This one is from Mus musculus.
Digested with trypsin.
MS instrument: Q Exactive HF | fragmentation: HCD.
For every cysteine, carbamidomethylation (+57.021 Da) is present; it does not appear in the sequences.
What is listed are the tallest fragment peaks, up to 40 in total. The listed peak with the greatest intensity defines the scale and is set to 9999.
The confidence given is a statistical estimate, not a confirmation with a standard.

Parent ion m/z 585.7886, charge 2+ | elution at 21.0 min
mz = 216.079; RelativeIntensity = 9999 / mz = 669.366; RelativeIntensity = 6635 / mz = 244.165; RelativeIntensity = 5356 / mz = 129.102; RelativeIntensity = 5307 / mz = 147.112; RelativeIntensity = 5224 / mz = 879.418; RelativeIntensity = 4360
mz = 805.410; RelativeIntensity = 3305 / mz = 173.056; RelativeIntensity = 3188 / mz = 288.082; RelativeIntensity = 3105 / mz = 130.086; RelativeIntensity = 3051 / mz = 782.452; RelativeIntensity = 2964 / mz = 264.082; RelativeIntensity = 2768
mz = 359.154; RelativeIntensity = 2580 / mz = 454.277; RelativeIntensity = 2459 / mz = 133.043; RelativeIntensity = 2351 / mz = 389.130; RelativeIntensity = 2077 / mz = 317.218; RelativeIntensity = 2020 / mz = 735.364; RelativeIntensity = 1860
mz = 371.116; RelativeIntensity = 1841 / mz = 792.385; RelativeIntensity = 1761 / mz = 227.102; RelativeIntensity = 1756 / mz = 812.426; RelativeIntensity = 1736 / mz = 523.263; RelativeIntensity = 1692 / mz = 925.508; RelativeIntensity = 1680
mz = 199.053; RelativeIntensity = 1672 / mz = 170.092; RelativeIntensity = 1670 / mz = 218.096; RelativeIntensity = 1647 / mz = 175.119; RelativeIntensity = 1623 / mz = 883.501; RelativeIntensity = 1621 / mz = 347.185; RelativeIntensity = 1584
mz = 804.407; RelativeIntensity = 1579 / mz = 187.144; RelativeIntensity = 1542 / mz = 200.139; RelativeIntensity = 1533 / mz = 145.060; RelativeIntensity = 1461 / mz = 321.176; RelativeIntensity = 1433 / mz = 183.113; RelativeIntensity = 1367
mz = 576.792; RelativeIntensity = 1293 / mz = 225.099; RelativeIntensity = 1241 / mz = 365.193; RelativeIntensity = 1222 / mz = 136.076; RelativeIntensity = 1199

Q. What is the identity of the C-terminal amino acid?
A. K (lysine).

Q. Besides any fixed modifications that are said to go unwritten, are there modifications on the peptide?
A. No modifications to list.

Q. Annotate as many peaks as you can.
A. y6 at 669.366 | y1-18 at 129.102 | y1 at 147.112 | b2 at 173.056 | b3 at 288.082 | y1-17 at 130.086 | y7 at 782.452 | y4 at 454.277 | b4 at 389.130 | y3 at 317.218 | b4-18 at 371.116 | y8 at 883.501 | a2 at 145.060

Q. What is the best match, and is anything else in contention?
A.
#1 DGDTLSQHGIK (confident, 99%)